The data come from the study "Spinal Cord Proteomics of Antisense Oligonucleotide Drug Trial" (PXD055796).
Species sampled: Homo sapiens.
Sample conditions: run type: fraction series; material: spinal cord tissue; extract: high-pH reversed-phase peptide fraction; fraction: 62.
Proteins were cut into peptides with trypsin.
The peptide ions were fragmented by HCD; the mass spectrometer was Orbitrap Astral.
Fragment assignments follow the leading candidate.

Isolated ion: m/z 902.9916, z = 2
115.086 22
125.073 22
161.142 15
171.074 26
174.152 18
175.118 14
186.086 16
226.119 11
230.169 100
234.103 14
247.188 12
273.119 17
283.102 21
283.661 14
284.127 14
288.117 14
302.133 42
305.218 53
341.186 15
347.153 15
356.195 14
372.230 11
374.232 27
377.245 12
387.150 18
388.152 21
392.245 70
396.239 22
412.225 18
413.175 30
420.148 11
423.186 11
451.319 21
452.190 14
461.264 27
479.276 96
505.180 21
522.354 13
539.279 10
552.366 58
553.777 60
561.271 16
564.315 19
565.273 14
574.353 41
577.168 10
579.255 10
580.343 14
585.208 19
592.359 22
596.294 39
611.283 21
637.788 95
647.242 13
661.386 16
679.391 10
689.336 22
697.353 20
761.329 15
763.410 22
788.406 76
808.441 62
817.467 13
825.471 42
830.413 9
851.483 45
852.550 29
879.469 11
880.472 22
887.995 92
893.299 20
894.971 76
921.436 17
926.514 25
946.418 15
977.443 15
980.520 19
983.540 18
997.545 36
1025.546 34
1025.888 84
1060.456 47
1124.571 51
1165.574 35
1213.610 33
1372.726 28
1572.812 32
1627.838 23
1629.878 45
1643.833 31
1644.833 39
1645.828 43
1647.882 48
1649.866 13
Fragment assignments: 479.276 b_2 | 392.245 b_1 | 808.441 b_5 | 552.366 y_2 | 1124.571 b_9 | 302.133 internal EAT | 825.471 y_5 | 574.353 b_3-H2O | 997.545 y_7 | 1213.610 y_9 | 461.264 b_2-H2O | 926.514 y_6 | 592.359 b_3 | 451.319 y_1 | 980.520 b_7 | 661.386 b_4-H2O | 288.117 internal SEA | 879.469 b_6 | 679.391 b_4
Top hit: (tmtpro)-SSISEATGSETK(tmtpro) 0.99
Elemental formula: C63[13C]14H131N15[15N]4O29
Theoretical neutral mass: 1803.9711 Da
Precursor mass error: -1.4 ppm
Explained intensity: 26%
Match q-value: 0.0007
Neutral mass: 1803.969 Da
Termini: one end was not made by the enzyme
Stretches of unproven order: G8-S9